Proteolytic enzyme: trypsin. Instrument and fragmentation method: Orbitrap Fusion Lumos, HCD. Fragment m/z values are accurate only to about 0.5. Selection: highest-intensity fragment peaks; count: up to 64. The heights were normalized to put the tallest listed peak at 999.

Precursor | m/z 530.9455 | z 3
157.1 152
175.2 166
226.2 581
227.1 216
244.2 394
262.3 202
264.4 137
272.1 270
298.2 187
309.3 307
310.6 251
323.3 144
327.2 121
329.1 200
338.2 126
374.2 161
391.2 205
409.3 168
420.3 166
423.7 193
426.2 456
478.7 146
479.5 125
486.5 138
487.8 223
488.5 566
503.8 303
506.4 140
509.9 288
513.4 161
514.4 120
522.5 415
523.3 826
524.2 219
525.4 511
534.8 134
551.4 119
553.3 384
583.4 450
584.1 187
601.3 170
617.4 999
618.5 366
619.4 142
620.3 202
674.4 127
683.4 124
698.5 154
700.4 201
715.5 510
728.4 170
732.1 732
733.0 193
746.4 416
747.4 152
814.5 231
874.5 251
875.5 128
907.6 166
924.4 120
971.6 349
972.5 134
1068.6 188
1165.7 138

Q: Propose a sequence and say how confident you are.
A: {"KPEAPPPKEPEM(ox)PK": "confident, 99%"}

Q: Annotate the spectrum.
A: 244.2 (y2); 391.2 (y3); 617.4 (y5); 309.3 (y5++); 746.4 (y6); 874.5 (y7); 971.6 (y8); 486.5 (y8++); 1068.6 (y9); 534.8 (y9++); 1165.7 (y10); 583.4 (y10++); 683.4 (y12++); 732.1 (y13++); 226.2 (b2); 426.2 (b4); 523.3 (b5); 262.3 (b5++); 620.3 (b6); 487.8 (b9++); 728.4 (y6-H2O); 338.2 (b3-NH3); 409.3 (b4-NH3); 327.2 (a3); 374.2 (y3-NH3 or y6++); 674.4 (b12++ or y12-H2O++); 524.2 (b5 isotope); 618.5 (y5 isotope); 747.4 (y6 isotope); 875.5 (y7 isotope); 972.5 (y8 isotope)

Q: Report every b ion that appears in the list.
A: b2, b4, b5, b6 and b9.